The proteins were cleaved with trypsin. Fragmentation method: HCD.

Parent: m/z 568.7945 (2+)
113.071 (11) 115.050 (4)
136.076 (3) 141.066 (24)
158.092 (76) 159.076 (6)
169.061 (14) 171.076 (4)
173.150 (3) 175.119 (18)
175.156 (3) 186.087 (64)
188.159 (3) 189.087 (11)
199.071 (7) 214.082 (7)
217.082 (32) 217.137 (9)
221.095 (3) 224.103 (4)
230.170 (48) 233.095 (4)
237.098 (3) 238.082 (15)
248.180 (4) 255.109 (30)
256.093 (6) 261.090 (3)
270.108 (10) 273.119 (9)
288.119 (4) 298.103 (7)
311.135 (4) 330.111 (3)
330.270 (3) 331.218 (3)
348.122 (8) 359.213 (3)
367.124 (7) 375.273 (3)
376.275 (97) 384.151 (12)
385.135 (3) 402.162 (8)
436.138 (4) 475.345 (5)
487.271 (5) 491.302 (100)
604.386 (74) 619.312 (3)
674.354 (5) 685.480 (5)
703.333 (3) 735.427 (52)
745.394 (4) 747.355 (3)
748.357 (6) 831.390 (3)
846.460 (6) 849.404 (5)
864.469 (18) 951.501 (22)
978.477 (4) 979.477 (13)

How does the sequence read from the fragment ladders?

The precursor sits at m/z 568.7945 with charge 2+, so the neutral mass is 1135.574 Da.

y ladder as read from the C-terminus, with water plus a proton (19.018) as the base:
y1 376.275: +357.257 = K(+229.16)
y2 491.302: +115.027 = D
y3 604.386: +113.084 = L/I
y4 735.427: +131.041 = M
y5 864.469: +129.042 = E
y6 951.501: +87.032 = S
Step from the final y ion to the whole peptide (MH+): 185.08 = maybe A + N, or G + Q; order not shown

We read the b series from the N-terminus, starting from a proton (1.007):
b2 186.087: +185.080 = maybe A + N, or G + Q; order not shown
b3 273.119: +87.032 = S
b4 402.162: +129.043 = E

The steps fix [185.080 Da]SEMLDK(+229.16), where a mass stands for residues that they leave open. Leu and Ile weigh the same, so both are written L.

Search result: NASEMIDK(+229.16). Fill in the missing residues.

The gap of 185.080 is NA, calculated 185.080.
Peptide mass: 1135.575 Da (calculated).

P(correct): 0.99
Identified fragments: internal AS-H2O 141.066, a2 158.092, internal AS 159.076, b2-NH3 169.061, b2 186.087, internal SE-CO 189.087, internal SE-H2O 199.071, internal SE 217.082, intact tag 230.170, internal EM-CO 233.095, b3-H2O 255.109, b3-NH3 256.093, internal EM 261.090, internal ASE-H2O 270.108, b3 273.119, internal ASE 288.119, internal SEM-H2O 330.111, internal SEM 348.122, y4-H2O²⁺ 359.213, y1 376.275, b4-H2O 384.151, b4-NH3 385.135, b4 402.162, y2 491.302, y3 604.386, y4 735.427, y5-H2O 846.460, y5 864.469, y6 951.501